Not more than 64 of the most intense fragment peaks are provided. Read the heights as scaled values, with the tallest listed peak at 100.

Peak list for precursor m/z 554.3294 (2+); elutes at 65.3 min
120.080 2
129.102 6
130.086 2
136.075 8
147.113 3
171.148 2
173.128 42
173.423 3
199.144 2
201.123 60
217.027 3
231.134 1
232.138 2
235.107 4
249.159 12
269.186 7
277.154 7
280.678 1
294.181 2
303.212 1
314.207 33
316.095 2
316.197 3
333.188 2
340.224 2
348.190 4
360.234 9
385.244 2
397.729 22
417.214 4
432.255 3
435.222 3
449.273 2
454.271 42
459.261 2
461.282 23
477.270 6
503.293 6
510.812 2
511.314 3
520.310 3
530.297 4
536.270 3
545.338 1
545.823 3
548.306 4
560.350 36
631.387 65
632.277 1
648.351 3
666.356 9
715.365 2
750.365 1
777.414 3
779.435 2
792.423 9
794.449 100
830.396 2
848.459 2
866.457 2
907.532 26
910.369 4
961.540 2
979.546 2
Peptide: SLIYAVTGRK
Est. probability: 0.99
Modifications: none
Theoretical neutral mass: 1106.6448 Da
Mass error: -0.5 ppm
Explained intensity: 86%
Cleavages seen: 9 of 9
Measured neutral mass: 1106.644 Da
Fragment assignments: 129.102 = y1-H2O+ | 130.086 = y1-NH3+ | 136.075 = imm(Y) | 147.113 = y1+ | 173.128 = a2+ | 201.123 = b2+ | 235.107 = int YA | 249.159 = int IY-CO | 277.154 = int IY | 280.678 = y5++ | 303.212 = y2+ | 314.207 = b3+ | 316.197 = y6++ | 348.190 = int IYA | 360.234 = y3+ | 397.729 = y7++ | 435.222 = int YAVT | 449.273 = a4+ | 454.271 = y8++ | 459.261 = b4-H2O+ | 461.282 = y4+ | 477.270 = b4+ | 510.812 = y9++ | 511.314 = y9++ isotope | 520.310 = a5+ | 530.297 = b5-H2O+ | 548.306 = b5+ | 560.350 = y5+ | 631.387 = y6+ | 794.449 = y7+ | 907.532 = y8+ | 961.540 = b9+

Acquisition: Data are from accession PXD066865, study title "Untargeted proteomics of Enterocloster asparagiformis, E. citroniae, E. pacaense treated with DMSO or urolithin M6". Recorded for this sample: material: cell lysate; treatment: vehicle (DMSO); time: 4 h. Digested with trypsin. Acquisition was done on Orbitrap Fusion.